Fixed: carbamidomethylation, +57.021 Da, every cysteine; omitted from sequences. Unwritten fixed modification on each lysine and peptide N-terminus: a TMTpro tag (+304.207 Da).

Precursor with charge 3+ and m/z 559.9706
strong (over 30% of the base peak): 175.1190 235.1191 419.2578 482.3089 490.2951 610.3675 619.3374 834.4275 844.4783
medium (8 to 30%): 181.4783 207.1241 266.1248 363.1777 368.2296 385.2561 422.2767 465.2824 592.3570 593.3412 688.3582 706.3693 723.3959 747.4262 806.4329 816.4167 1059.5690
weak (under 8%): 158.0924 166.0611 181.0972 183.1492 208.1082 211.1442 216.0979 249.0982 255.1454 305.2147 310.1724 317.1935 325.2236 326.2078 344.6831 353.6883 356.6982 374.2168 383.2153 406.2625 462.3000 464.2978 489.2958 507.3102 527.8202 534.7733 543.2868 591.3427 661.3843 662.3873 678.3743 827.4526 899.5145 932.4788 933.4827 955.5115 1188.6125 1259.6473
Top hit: NAESQPHQPPLR
Probability correct: 99%
Modified residues: only the fixed ones
Precursor mass error: -1.2 ppm
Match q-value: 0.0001
Taxon: Mus musculus
Measured neutral mass: 1676.890 Da
Order not shown by the fragments: P10-L11
Peak annotations: 482.3089 -> y4, 844.4783 -> y7, 619.3374 -> b3, 490.2951 -> b2, 834.4275 -> b5, 235.1191 -> int(PH), 610.3675 -> y5, 175.1190 -> y1, 419.2578 -> b1, 465.2824 -> y4-17, 747.4262 -> y6, 706.3693 -> b4, 207.1241 -> int(PH-28), 368.2296 -> y3-17, 593.3412 -> y5-17, 688.3582 -> b4-18, 363.1777 -> int(QPH), 385.2561 -> y3, 1059.5690 -> y9, 816.4167 -> b5-18, 806.4329 -> a5, 266.1248 -> int(HQ), 462.3000 -> a2, 591.3427 -> a3, 183.1492 -> int(PL-28), 158.0924 -> y1-17, 678.3743 -> a4, 464.2978 -> y4-18, 1259.6473 -> y11, 305.2147 -> whole tag, 374.2168 -> y6(2+), 534.7733 -> b7(2+), 211.1442 -> int(PL), 955.5115 -> y8-17, 216.0979 -> int(SQ), 1188.6125 -> y10, 827.4526 -> y7-17

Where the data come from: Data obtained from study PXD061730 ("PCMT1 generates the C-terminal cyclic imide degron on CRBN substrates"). Species in the dataset: Homo sapiens and Mus musculus. Sample details: run type: fraction series; material: hippocampus; tmt channels: wild type and Crbn knockout mice (4 each); fraction: 14. The protein sample was treated with trypsin for digestion. Note that the data were acquired on Orbitrap Eclipse with HCD fragmentation.